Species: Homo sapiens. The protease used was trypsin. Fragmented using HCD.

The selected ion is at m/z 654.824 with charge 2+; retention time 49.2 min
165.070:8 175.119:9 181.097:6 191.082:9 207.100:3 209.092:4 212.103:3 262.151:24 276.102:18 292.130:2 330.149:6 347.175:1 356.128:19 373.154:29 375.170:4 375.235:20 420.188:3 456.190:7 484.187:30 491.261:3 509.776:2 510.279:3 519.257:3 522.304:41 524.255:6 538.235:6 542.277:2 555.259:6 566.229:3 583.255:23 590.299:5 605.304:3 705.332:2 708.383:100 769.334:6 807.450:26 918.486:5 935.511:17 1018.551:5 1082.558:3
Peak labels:
y1 175.119
b2-H2O 209.092
y2 262.151
int M[+15.9949]Q 276.102
b3-H2O 356.128
int PM[+15.9949]Q 373.154
int M[+15.9949]QV 375.170
y3 375.235
b4-H2O 484.187
y4 522.304
b5-H2O 583.255
y9++ 590.299
y5 708.383
b6-H2O 769.334
y6 807.450
y7-NH3 918.486
y7 935.511
y8-CH4SO 1018.551
Hits:
- EPM[+15.9949]QVWFLSR, probability 99%
Mods: oxidation on M3
Theoretical neutral mass: 1307.6332 Da
Matched intensity: 81%
Source protein: Guanylate cyclase soluble subunit beta-1 (GUCY1B1, Q02153)
Measured neutral mass: 1307.633 Da
Residues the ladder does not order: P2-M3